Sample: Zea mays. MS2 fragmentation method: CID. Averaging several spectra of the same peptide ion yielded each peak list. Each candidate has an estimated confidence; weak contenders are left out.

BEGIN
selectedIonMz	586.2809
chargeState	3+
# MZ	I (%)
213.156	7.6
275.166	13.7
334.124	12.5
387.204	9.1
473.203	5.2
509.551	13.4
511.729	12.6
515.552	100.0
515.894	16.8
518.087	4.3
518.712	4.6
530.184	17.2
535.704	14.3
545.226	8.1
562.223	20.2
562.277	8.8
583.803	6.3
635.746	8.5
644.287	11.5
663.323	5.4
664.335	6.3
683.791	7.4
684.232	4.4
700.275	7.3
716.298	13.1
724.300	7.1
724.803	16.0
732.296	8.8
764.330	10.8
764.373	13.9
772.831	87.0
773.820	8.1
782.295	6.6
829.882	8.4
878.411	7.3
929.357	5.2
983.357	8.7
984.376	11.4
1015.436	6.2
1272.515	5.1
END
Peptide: VLPC(+57.02)NSAHNTTSAEQK (0.99)
Theoretical neutral mass: 1755.8210 Da | Explained intensity: 53% | Backbone bonds with an ion: 8 of 15 | Stretches of unproven order: V1-L2, N5-H8, S12-E14, Q15-K16
Interpreted peaks: y2 (275.166) | y5 (562.277) | y6 (663.323) | y7 (764.373) | y8 (878.411) | y12(2+) (644.287) | y13(2+) (724.300) | y14(2+) (772.831) | y14(3+) (515.552) | b2 (213.156) | y14-NH3(2+) (764.330) | y14(3+) iso1 (515.894)